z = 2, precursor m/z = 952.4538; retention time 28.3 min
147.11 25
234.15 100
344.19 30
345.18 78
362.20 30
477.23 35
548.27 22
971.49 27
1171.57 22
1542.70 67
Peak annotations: y1 (147.11); y2 (234.15); y3-H2O (344.19); y3-NH3 (345.18); y3 (362.20); y4 (477.23); y5 (548.27); b8 (971.49); b10 (1171.57); b14 (1542.70)
Potential peptides:
1. LTDNERLEAEGQADQSK, probability 0.90
PTMs: none | Elemental formula: C76H126N24O33 | Monoisotopic mass: 1902.8919 Da | Precursor error: +0.6 ppm | Backbone bonds with an ion: 7 of 16 | Neutral mass: 1902.893 Da | Residues the ladder does not order: L1-E8, A9-E10, G11-Q12

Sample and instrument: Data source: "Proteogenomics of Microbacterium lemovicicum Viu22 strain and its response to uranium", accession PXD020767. The sample was prepared from Microbacterium sp. LEw-1055. Conditions of this sample: strain: Viu22. Protease for the digest: trypsin. Instrument | Q Exactive HF.